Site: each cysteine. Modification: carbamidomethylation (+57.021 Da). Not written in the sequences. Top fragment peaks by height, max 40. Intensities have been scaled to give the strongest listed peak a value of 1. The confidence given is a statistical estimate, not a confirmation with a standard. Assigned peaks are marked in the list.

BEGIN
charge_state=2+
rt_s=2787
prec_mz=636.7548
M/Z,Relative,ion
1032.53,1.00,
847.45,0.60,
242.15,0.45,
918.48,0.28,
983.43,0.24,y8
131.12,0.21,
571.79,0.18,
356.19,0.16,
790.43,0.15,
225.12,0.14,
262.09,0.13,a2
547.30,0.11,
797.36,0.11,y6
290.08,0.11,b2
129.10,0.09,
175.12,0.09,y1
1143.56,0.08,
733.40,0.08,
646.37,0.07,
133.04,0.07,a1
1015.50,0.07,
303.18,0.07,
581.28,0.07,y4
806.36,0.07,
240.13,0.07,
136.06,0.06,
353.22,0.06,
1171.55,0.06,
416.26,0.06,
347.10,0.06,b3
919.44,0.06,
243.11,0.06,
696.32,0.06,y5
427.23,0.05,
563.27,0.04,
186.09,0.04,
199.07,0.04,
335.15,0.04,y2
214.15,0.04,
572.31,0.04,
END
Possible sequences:
  CEGETDFVCR, 99%
PTMs: only the fixed ones; Matched intensity: 18%; Cleavages seen: 7 of 9; Organism: Mus musculus; Neutral mass: 1271.495 Da; Residues whose order the peaks leave open: C1-E2, F7-V8
Likely interfering peptide: IQNAGGSVMIQR/2 at m/z 637.34, with 242.15 [b2], 303.18 [y2], 356.19 [b3], 416.26 [y3], 427.23 [b4], 547.30 [y4], 646.37 [y5], 733.40 [y6], 790.43 [y7], 847.45 [y8], 918.48 [y9], 1032.53 [y10]

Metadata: The sample was taken from Mus musculus. Sample conditions: genotype: wild type; health: healthy. The proteins had been digested by trypsin. Precursors were fragmented using HCD; instrument: Q Exactive HF-X.